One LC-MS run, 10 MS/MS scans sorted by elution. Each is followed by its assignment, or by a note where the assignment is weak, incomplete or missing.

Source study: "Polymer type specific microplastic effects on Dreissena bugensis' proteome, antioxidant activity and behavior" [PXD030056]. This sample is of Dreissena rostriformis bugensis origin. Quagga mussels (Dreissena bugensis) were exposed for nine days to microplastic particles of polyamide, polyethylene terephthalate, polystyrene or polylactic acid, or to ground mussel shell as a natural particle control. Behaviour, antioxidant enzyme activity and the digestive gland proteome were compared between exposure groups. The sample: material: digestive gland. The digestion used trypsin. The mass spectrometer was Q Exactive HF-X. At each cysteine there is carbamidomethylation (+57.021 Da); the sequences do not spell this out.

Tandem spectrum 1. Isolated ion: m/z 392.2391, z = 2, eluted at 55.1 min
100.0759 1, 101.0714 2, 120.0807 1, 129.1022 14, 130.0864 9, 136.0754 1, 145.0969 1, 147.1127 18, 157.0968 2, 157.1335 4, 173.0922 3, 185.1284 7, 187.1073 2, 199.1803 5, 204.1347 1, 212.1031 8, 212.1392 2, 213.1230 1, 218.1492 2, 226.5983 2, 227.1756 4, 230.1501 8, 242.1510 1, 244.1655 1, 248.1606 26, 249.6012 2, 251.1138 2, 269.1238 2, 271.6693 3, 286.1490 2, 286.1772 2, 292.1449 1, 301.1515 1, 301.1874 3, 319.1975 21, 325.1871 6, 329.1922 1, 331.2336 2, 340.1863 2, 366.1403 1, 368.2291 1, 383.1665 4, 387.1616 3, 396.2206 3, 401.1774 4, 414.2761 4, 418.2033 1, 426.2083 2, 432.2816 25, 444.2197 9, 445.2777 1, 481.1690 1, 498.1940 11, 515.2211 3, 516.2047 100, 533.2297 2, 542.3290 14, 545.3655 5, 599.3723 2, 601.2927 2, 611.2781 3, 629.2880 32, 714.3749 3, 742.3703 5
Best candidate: QAGIIPGK
Certainty: 55%
Measured neutral mass: 782.464 Da
Ion assignments:
  101.0714 a1
  129.1022 y1-18
  130.0864 y1-17
  147.1127 y1
  187.1073 y2-17
  204.1347 y2
  301.1874 y3
  414.2761 y4
Further peaks fit a co-eluting peptide: ERDDIILATK, charge 3, m/z 391.89; its peaks: y2 248.1606, b2 286.1490, y3 319.1975, b3 401.1774, y4 432.2816, b4 516.2047, y5 545.3655, b5 629.2880, b6 742.3703

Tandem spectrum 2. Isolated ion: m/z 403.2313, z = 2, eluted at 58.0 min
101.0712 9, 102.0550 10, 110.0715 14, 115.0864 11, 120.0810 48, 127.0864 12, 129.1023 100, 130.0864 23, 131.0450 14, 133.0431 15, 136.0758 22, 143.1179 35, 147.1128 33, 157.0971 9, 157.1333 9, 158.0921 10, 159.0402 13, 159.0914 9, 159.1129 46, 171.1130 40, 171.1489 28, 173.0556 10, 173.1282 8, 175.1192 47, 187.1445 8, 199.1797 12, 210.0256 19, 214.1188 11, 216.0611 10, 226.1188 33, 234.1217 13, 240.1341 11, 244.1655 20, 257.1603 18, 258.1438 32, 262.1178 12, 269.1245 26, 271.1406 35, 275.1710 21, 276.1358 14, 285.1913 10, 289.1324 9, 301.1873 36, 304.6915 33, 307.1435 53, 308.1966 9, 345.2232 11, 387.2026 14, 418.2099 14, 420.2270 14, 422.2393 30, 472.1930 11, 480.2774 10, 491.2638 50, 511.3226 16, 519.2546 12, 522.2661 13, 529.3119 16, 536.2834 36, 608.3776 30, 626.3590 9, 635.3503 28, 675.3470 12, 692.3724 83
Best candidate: LGVNFQK
Certainty: 98%
Error: -1.7 ppm
Share of listed intensity explained: 43%
Cleavages seen: 6 of 6
Measured neutral mass: 804.448 Da
Order not shown by the fragments: none
Ion assignments:
  101.0712 imm Q
  120.0810 imm F
  129.1023 y1-18
  130.0864 y1-17
  143.1179 a2
  147.1128 y1
  171.1130 b2
  257.1603 y2-18
  258.1438 y2-17
  271.1406 GVN internal
  275.1710 y2
  418.2099 GVNF internal
  422.2393 y3
  519.2546 y4-17
  536.2834 y4
  635.3503 y5
  675.3470 y6-17
  692.3724 y6

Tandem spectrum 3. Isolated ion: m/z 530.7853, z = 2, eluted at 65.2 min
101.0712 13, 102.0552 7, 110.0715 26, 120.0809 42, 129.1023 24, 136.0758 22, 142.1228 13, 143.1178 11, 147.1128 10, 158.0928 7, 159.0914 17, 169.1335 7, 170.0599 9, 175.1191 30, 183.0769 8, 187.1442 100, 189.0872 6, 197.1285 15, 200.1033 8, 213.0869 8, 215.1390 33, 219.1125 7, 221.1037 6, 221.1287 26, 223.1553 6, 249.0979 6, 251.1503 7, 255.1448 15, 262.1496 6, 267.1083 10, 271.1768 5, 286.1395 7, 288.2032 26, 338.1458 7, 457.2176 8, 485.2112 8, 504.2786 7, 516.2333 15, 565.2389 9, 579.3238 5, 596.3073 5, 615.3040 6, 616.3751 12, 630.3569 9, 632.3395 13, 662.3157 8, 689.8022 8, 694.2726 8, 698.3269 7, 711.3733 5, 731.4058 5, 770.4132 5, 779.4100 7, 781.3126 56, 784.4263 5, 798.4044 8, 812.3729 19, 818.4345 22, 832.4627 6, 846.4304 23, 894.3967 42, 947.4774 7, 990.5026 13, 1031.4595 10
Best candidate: LTSENLDLR
Certainty: 80%
Measured neutral mass: 1059.556 Da
Ion assignments:
  102.0552 imm E
  158.0928 y1-17
  175.1191 y1
  187.1442 a2
  197.1285 b2-18
  215.1390 b2
  271.1768 y2-17
  288.2032 y2
  630.3569 y5
  846.4304 y7
  947.4774 y8
Further peaks fit a co-eluting peptide: TIFAEHLSEECTR, charge 3, m/z 531.58; its peaks: y4 565.2389, y6 781.3126, y7 894.3967, y8 1031.4595

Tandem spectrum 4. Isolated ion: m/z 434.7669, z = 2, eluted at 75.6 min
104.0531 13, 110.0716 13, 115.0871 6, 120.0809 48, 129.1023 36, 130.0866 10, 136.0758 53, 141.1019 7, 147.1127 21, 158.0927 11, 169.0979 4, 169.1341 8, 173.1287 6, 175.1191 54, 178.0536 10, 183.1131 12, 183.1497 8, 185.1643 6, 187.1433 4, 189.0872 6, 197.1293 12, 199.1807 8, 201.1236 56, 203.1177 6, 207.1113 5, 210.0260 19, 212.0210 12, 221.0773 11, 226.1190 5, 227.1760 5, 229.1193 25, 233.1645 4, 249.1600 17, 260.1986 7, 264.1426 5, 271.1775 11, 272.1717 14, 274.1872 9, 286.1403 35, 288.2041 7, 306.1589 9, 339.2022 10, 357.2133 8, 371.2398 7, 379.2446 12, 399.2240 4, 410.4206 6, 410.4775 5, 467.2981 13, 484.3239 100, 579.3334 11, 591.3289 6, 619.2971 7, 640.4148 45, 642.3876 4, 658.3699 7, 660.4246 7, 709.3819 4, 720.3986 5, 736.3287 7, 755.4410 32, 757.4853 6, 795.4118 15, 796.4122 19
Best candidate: LDGVPVIR
Certainty: 90%
Error: +1.7 ppm
Share of listed intensity explained: 43%
Cleavages seen: 6 of 7
Measured neutral mass: 867.519 Da
Order not shown by the fragments: P5-V6
Ion assignments:
  158.0927 y1-17
  169.1341 VP-28 internal
  175.1191 y1
  197.1293 VP internal
  201.1236 a2
  229.1193 b2
  271.1775 y2-17
  286.1403 b3
  288.2041 y2
  467.2981 y4-17
  484.3239 y4
  640.4148 y6
  755.4410 y7

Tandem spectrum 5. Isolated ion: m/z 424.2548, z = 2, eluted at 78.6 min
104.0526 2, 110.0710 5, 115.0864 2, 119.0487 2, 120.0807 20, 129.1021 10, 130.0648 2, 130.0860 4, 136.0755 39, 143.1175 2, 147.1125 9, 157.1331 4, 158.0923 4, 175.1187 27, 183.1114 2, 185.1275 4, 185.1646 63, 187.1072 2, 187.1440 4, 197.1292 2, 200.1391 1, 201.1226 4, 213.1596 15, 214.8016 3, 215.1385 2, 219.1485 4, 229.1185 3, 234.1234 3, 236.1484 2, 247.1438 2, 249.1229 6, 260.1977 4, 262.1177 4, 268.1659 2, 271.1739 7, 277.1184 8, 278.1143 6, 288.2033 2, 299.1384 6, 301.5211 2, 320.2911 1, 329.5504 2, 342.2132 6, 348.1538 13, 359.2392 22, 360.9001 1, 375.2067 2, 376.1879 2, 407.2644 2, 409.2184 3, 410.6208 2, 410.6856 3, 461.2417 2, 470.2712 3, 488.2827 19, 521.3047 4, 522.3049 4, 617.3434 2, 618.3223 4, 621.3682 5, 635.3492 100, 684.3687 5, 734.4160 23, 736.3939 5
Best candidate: IVFEAIR
Certainty: 98%
Error: -1.5 ppm
Share of listed intensity explained: 68%
Cleavages seen: 6 of 6
Measured neutral mass: 846.495 Da
Order not shown by the fragments: none
Ion assignments:
  120.0807 imm F
  157.1331 AI-28 internal
  158.0923 y1-17
  175.1187 y1
  185.1275 AI internal
  185.1646 a2
  213.1596 b2
  219.1485 VF-28 internal
  247.1438 VF internal
  249.1229 FE-28 internal
  271.1739 y2-17
  277.1184 FE internal
  288.2033 y2
  342.2132 b3-18
  348.1538 FEA internal
  359.2392 y3
  376.1879 VFE internal
  461.2417 FEAI internal
  470.2712 y4-18
  488.2827 y4
  617.3434 y5-18
  618.3223 y5-17
  635.3492 y5
  734.4160 y6

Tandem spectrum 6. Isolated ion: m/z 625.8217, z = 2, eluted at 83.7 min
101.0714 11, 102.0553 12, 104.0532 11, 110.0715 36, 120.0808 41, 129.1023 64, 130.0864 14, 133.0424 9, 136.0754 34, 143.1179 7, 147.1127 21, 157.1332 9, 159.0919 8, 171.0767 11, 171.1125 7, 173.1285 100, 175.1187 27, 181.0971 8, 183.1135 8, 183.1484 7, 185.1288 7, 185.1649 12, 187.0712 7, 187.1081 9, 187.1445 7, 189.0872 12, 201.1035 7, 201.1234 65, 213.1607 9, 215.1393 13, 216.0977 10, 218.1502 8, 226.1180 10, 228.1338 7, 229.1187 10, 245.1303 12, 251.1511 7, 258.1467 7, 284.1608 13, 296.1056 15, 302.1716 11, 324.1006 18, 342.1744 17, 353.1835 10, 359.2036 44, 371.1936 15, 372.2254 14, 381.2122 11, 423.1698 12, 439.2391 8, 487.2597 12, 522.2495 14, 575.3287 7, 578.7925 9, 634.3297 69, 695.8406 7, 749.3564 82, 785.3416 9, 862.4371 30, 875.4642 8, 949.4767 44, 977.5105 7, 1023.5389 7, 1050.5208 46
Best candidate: SLTSIDFQPSR
Certainty: 99%
Error: -1.1 ppm
Share of listed intensity explained: 58%
Cleavages seen: 8 of 10
Measured neutral mass: 1249.629 Da
Order not shown by the fragments: S1-L2, P9-S10
Ion assignments:
  101.0714 imm Q
  120.0808 imm F
  171.0767 TS-18 internal
  173.1285 a2
  175.1187 y1
  183.1135 b2-18
  187.1445 LT-28 internal
  189.0872 TS internal
  201.1234 b2
  215.1393 LT internal
  226.1180 QP internal
  229.1187 ID internal
  284.1608 b3-18
  302.1716 b3
  342.1744 y3-17
  359.2036 y3
  371.1936 b4-18
  487.2597 y4
  634.3297 y5
  749.3564 y6
  862.4371 y7
  949.4767 y8
  1050.5208 y9

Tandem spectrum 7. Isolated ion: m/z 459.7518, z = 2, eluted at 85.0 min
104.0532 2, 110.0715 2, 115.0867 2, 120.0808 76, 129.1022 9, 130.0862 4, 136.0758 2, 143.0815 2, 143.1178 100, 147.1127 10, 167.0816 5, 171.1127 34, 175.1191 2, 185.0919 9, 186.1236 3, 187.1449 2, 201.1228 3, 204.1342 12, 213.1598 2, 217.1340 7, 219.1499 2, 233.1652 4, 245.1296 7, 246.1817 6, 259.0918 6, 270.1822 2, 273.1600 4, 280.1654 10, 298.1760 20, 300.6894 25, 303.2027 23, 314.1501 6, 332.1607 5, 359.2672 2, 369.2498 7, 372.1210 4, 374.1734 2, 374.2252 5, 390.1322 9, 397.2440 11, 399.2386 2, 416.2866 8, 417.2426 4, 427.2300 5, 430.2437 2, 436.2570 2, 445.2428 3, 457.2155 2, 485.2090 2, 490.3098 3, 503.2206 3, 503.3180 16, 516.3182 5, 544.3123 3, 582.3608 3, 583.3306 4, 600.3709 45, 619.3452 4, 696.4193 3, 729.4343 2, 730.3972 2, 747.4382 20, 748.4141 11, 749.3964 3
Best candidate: GIEEMLVK
Certainty: 85%
Error: -0.2 ppm
Share of listed intensity explained: 32%
Cleavages seen: 6 of 7
Measured neutral mass: 917.489 Da
Order not shown by the fragments: G1-I2
Ion assignments:
  104.0532 imm M
  129.1022 y1-18
  130.0862 y1-17
  143.1178 a2
  147.1127 y1
  171.1127 b2
  246.1817 y2
  359.2672 y3
  372.1210 EEM-18 internal
  374.1734 EML internal
  390.1322 EEM internal
  490.3098 y4
  503.2206 IEEM internal
  619.3452 y5

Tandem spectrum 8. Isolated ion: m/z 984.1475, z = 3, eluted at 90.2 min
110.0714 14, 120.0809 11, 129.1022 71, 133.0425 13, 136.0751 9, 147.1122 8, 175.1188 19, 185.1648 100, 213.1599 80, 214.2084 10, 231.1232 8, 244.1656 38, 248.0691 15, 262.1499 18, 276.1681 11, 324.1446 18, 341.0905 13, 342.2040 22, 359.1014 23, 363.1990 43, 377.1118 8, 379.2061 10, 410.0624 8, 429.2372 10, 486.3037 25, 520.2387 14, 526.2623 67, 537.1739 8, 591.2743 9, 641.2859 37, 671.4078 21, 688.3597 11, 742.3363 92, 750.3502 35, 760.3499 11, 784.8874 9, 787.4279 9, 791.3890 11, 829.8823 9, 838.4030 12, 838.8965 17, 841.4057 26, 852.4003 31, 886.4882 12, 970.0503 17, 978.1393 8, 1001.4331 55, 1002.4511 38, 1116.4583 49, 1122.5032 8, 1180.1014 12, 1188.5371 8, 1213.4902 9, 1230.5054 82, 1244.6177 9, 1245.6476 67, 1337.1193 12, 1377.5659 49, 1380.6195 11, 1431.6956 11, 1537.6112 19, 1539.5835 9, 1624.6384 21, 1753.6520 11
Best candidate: no confident match
Measured neutral mass: 2949.421 Da

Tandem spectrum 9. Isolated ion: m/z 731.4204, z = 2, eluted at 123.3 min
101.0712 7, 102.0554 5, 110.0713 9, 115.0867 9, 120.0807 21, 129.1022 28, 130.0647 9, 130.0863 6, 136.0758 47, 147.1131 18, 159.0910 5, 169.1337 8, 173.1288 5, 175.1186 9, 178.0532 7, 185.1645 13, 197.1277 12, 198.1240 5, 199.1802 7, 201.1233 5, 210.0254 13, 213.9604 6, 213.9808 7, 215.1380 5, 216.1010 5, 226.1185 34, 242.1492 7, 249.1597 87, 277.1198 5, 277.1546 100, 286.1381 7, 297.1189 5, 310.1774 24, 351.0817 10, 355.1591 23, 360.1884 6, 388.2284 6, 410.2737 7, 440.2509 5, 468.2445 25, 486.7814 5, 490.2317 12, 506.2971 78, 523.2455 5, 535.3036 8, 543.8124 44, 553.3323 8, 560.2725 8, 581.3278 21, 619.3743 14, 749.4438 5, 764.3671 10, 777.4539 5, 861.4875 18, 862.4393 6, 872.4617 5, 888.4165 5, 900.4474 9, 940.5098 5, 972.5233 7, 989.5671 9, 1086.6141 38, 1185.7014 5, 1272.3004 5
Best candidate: LYVPQELLPVYK
Certainty: 98%
Error: -1.1 ppm
Share of listed intensity explained: 68%
Cleavages seen: 7 of 11
Measured neutral mass: 1460.826 Da
Order not shown by the fragments: L1-Y2, Q5-L7, P9-V10
Ion assignments:
  101.0712 imm Q
  102.0554 imm E
  129.1022 y1-18
  130.0863 y1-17
  136.0758 imm Y
  147.1131 y1
  169.1337 VP-28 internal
  197.1277 VP internal
  198.1240 PQ-28 internal
  226.1185 PQ internal
  249.1597 a2
  277.1546 b2
  310.1774 y2
  355.1591 PQE internal
  468.2445 PQEL internal
  486.7814 y8-17^2
  506.2971 y4
  535.3036 y9-17^2
  543.8124 y9^2
  581.3278 PQELL internal
  619.3743 y5
  989.5671 y8
  1086.6141 y9
  1185.7014 y10

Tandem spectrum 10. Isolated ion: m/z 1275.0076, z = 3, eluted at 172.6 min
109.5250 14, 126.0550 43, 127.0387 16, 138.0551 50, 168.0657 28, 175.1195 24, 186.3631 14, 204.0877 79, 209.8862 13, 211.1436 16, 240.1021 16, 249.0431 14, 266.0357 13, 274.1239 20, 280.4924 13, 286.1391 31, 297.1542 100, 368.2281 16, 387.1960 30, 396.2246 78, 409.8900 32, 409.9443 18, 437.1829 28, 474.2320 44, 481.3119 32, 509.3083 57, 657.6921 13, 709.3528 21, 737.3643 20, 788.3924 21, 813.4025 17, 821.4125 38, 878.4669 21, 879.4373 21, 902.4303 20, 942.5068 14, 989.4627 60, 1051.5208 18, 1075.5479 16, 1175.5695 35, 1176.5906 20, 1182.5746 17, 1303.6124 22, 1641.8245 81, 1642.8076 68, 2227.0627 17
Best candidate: unidentified
Measured neutral mass: 3822.001 Da